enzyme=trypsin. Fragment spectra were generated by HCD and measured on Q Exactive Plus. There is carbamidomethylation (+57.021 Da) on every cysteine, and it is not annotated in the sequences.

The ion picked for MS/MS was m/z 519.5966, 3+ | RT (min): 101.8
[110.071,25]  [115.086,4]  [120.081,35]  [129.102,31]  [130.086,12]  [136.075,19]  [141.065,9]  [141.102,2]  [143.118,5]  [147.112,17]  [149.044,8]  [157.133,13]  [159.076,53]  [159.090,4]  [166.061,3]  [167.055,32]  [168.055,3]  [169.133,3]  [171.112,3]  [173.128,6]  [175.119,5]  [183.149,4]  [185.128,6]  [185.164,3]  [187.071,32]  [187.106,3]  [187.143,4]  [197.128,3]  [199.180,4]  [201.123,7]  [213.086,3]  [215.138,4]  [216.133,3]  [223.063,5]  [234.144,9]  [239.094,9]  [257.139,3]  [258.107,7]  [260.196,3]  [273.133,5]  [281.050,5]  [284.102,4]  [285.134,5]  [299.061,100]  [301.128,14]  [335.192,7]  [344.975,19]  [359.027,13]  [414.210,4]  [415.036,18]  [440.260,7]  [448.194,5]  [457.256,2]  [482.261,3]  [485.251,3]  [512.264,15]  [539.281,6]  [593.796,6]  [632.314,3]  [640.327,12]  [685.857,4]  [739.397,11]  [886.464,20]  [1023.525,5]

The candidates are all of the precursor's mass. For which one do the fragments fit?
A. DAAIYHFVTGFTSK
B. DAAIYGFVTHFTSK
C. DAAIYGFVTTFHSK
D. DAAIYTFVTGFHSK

A. Matched b and y ions stand at 14 for A, 10 for B, 8 for C and 8 for D.

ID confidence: 0.99
Peak assignments: 147.11: y1+ +K | 234.14: y2+ +S | 335.19: y3+ +T | 482.26: y4+ +F | 539.28: y5+ +G | 640.33: y6+ +T | 739.40: y7+ +V | 886.46: y8+ +F | 1023.53: y9+ +H | 512.26: y9++ | 593.80: y10++ +Y | 685.86: y12++ +AI | 187.07: b2+ +DA | 258.11: b3+ +A | 129.10: y1-H2O+ | 130.09: y1-NH3+ | 216.13: y2-H2O+ | 159.08: a2+ | 157.13: internal-AI-CO | 173.13: internal-VT-CO | 185.13: internal-AI | 201.12: internal-VT | 257.14: internal-HF-CO | 273.13: internal-YH-CO | 285.13: internal-HF | 301.13: internal-YH | 414.21: internal-IYH | 448.19: internal-YHF | 485.25: internal-AIYH | 110.07: imm(H) | 120.08: imm(F) | 136.08: imm(Y)